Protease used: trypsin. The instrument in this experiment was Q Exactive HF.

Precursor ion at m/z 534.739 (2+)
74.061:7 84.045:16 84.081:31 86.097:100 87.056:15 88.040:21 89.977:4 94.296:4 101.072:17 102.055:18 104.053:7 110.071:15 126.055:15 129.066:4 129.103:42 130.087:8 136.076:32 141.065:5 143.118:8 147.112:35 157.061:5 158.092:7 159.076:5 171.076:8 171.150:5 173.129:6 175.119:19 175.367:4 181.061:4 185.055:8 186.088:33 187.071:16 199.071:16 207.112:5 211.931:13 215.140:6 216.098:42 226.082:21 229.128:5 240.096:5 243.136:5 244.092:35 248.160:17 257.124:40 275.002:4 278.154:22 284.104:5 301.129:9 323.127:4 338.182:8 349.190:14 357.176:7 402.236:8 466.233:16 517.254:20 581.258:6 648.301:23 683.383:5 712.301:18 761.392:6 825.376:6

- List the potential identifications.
  NEIMDAM(+15.99)TK
Probability: 98%

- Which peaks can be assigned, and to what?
  74.06: Imm-T, 84.05: Imm-E-H2O, 84.08: Imm-K-NH3, 86.10: Imm-L/I, 87.06: a1, 88.04: Imm-D, 102.06: Imm-E, 104.05: Imm-M, 129.10: y1-H2O, 130.09: y1-NH3, 147.11: y1, 216.10: a2, 226.08: b2-H2O, 244.09: b2, 248.16: y2, 357.18: b3, 402.24: y4-CH4SO, 466.23: y4, 517.25: y5-CH4SO, 581.26: y5, 648.30: y6-CH4SO, 712.30: y6, 761.39: y7-CH4SO, 825.38: y7

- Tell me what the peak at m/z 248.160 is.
  m/z 248.160, ion y2, the last 2 residues (TK), charge 1+.

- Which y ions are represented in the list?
  y1, y2, y4, y5, y6 and y7.